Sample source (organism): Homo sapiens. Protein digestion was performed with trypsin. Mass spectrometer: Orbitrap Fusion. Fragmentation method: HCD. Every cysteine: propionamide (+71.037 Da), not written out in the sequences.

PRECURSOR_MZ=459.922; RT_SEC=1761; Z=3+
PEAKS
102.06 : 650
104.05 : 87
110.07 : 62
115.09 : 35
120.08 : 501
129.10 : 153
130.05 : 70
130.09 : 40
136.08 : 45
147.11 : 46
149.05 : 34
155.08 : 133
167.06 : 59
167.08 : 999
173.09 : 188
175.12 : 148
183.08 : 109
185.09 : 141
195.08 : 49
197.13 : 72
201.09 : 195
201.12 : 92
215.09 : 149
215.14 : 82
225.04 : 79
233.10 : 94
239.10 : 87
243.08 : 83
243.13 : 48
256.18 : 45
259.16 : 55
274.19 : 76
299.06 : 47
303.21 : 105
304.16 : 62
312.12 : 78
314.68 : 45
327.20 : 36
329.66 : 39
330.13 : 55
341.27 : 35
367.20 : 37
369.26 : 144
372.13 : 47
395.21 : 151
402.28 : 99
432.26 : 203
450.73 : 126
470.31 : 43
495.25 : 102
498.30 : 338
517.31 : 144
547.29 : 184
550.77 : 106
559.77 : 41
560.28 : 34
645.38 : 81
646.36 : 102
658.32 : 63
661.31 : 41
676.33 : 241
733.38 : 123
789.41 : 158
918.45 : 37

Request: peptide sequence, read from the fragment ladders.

A precursor at m/z 459.922 with charge 3+ means a neutral mass of 1376.744 Da.

y ions in order from the C-terminus, measured from water plus a proton (19.018):
y1 175.12: +156.10 = R
y2 274.19: +99.07 = V
y3 402.28: +128.09 = K
y4 517.31: +115.03 = D
y5 646.36: +129.05 = E
y6 733.38: +87.02 = S
MH+ - last y ion: 644.37 = an unread stretch

For the b series, read from the N-terminus and start from a proton (1.007):
b2 256.18: +255.17 = possibly R + V
b3 369.26: +113.08 = L/I
b4 498.30: +129.04 = E
b5 645.38: +147.08 = F

That gives (255.17 Da)LEFSEDKVR; these steps do not settle the rest. L = Leu or Ile.

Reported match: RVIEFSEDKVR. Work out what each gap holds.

RV weighs 255.170, for the gap of 255.17.
Peptide mass: 1376.741 Da (calculated).

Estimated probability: 99%
Fragment ions: 102.06 is imm. E | 120.08 is imm. F | 175.12 is y(1) | 256.18 is b(2) | 259.16 is y(4)++ | 274.19 is y(2) | 314.68 is b(5)-NH3++ | 341.27 is a(3) | 369.26 is b(3) | 402.28 is y(3) | 470.31 is a(4) | 498.30 is b(4) | 517.31 is y(4) | 645.38 is b(5) | 646.36 is y(5) | 733.38 is y(6)